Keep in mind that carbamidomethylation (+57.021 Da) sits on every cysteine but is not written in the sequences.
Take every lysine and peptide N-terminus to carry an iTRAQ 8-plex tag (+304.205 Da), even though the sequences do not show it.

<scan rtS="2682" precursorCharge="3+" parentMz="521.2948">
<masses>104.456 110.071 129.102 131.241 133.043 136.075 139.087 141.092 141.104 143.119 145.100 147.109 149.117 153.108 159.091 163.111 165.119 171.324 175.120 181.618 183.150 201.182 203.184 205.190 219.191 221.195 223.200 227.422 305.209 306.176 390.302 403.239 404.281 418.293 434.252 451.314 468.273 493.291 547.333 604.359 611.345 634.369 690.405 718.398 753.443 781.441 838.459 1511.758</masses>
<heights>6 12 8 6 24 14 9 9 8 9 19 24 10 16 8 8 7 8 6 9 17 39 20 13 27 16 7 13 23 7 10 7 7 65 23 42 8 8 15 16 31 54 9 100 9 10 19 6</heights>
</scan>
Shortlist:
  ITDFGLCK [0.70]
  LTDFGLCK [0.15]
The I/L forms fit the peaks equally well.
Measured neutral mass: 1560.863 Da
Interpreted peaks (best match):
133.043  imm C(cam)
305.209  tag ion
306.176  y2++
390.302  a1
418.293  b1
451.314  y1
611.345  y2
634.369  b3
753.443  a4
781.441  b4
838.459  b5

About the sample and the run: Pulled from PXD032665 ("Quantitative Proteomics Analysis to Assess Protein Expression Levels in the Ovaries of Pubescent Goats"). Species of origin: Capra hircus. Sample details: strain: Anhui white goat; material: ovary; itraq mix: prepubertal and pubertal ovaries. For digestion, trypsin was used. Run on Q Exactive HF.